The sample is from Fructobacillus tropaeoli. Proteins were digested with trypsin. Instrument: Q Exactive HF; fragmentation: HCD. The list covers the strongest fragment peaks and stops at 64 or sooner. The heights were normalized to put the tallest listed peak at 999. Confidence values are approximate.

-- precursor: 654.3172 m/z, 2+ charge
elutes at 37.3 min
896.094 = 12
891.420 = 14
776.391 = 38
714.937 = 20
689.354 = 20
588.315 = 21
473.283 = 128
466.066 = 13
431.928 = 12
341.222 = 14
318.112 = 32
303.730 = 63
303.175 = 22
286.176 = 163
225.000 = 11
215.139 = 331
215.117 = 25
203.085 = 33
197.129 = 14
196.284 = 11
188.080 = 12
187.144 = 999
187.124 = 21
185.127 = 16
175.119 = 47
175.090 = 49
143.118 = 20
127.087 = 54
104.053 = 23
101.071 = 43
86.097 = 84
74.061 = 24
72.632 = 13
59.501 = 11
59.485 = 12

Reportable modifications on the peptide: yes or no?
No, there is none to report.

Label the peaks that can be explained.
y1 175.119
y2 303.175
y4 473.283
y5 588.315
y6 689.354
y7 776.391
y8 891.420
b2 215.139
b3 286.176
b2-H2O 197.129
a1 74.061
a2 187.144
internal-AM-CO 175.090
internal-IA 185.127
internal-AM 203.085
internal-AMD 318.112
immonium L/I 86.097
immonium Q 101.071
immonium M 104.053

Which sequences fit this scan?
TIAMDSTDGLQR (99%)

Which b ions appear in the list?
b2 and b3.

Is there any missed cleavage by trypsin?
Zero.

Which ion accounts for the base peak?
m/z 187.144 represents a2, namely the first 2 residues (TI), charge 1+, minus CO.